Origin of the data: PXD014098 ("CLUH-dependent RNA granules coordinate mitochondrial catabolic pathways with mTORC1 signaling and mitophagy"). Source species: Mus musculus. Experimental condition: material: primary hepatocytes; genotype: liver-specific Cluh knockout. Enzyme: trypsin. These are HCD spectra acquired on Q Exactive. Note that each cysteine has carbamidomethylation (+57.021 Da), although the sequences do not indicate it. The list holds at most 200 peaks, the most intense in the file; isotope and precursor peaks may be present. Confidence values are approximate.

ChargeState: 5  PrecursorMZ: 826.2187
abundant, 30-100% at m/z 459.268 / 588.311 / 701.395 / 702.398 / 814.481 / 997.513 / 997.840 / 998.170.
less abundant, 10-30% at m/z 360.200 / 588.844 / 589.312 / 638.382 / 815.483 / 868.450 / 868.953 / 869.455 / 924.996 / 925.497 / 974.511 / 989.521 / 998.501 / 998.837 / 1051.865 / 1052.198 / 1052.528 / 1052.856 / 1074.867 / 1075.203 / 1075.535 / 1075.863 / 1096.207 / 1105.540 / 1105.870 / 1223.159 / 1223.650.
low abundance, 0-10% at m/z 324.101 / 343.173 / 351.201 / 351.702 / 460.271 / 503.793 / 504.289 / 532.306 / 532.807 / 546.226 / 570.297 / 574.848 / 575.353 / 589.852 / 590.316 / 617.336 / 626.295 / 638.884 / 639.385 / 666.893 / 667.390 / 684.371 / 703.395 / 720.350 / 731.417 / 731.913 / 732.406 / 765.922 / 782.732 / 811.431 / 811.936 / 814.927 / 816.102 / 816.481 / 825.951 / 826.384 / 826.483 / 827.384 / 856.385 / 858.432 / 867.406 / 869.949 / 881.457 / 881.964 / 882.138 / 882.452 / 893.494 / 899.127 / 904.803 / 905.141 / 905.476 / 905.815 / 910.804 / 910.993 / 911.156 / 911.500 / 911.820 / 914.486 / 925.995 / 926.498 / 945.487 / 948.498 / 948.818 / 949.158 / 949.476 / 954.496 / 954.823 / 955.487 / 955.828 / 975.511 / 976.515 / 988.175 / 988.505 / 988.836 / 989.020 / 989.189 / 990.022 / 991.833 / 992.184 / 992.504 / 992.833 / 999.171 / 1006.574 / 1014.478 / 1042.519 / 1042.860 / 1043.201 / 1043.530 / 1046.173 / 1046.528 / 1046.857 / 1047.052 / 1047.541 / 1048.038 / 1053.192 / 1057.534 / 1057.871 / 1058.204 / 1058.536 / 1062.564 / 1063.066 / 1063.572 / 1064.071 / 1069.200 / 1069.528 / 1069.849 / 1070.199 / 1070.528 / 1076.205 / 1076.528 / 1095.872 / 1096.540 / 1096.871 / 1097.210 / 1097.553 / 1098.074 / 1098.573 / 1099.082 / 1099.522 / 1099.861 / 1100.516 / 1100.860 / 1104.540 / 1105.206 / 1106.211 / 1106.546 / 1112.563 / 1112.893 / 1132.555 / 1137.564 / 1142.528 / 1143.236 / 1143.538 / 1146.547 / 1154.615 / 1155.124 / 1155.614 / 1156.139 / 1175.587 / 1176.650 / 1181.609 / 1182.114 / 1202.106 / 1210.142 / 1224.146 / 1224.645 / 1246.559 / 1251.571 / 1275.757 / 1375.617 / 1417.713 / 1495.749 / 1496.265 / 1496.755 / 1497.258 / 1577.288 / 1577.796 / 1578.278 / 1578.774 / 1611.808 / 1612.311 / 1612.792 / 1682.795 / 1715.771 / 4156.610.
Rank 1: TSVNVVRHLGIVGECNIQFALHPTSMEYCIIEVNAR
How sure: 0.99
Alternatives: none
Modified residues: only the fixed ones; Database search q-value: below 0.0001; Protein: Carbamoyl-phosphate synthase [ammonia], mitochondrial (Cps1, Q8C196); Residues: 683-718; Species: Mus musculus; Precursor neutral mass: 4126.057 Da; Stretches of unproven order: T1-H8, P23-S25, N34-R36
Peak labels: 360.200 is y3 +NAR, 459.268 is y4 +V, 588.311 is y5 +E, 701.395 is y6 +I, 351.201 is y6²⁺, 814.481 is y7 +I, 974.511 is y8 +C, 1137.564 is y9 +Y, 1682.795 is y14, 893.494 is b8, 1006.574 is b9 +L, 503.793 is b9²⁺, 532.306 is b10²⁺ +G, 588.844 is b11²⁺ +I, 1275.757 is b12 +V, 638.382 is b12²⁺, 666.893 is b13²⁺ +G, 731.417 is b14²⁺ +E, 811.431 is b15²⁺ +C, 868.450 is b16²⁺ +N, 924.996 is b17²⁺ +I, 989.020 is b18²⁺ +Q, 1062.564 is b19²⁺ +F, 1098.074 is b20²⁺ +A, 1154.615 is b21²⁺ +L, 1223.159 is b22²⁺ +H, 910.804 is b25³⁺ +PTS, 954.496 is b26³⁺ +M, 1495.749 is b27²⁺ +E, 997.513 is b27³⁺, 1577.288 is b28²⁺ +Y, 1051.865 is b28³⁺, 1105.206 is b29³⁺ +C, 343.173 is y3-NH3, 570.297 is y5-H2O, 684.371 is y6-NH3, 324.101 is internal-YC, 546.226 is internal-PTSME, 351.702 is y6²⁺ 13C, 460.271 is y4 13C, 532.807 is b10²⁺ 13C, 589.312 is y5 13C, 590.316 is y5 13C2, 638.884 is b12²⁺ 13C, 639.385 is b12²⁺ 13C2, 667.390 is b13²⁺ 13C, 702.398 is y6 13C, 703.395 is y6 13C2, 731.913 is b14²⁺ 13C, 811.936 is b15²⁺ 13C, 815.483 is y7 13C, 816.481 is y7 13C2, 868.953 is b16²⁺ 13C, 869.455 is b16²⁺ 13C2, 925.497 is b17²⁺ 13C, 925.995 is b17²⁺ 13C2, 926.498 is b17²⁺ 13C3, 954.823 is b26³⁺ 13C, 975.511 is y8 13C, 976.515 is y8 13C2, 989.521 is b18²⁺ 13C, 990.022 is b18²⁺ 13C2, 997.840 is b27³⁺ 13C, 998.170 is b27³⁺ 13C2, 998.501 is b27³⁺ 13C3, 1052.198 is b28³⁺ 13C, 1052.528 is b28³⁺ 13C2, 1052.856 is b28³⁺ 13C3, 1063.066 is b19²⁺ 13C, 1063.572 is b19²⁺ 13C2, 1064.071 is b19²⁺ 13C3, 1098.573 is b20²⁺ 13C, 1099.082 is b20²⁺ 13C2, 1105.540 is b29³⁺ 13C, 1105.870 is b29³⁺ 13C2, 1106.211 is b29³⁺ 13C3, 1155.124 is b21²⁺ 13C, 1577.796 is b28²⁺ 13C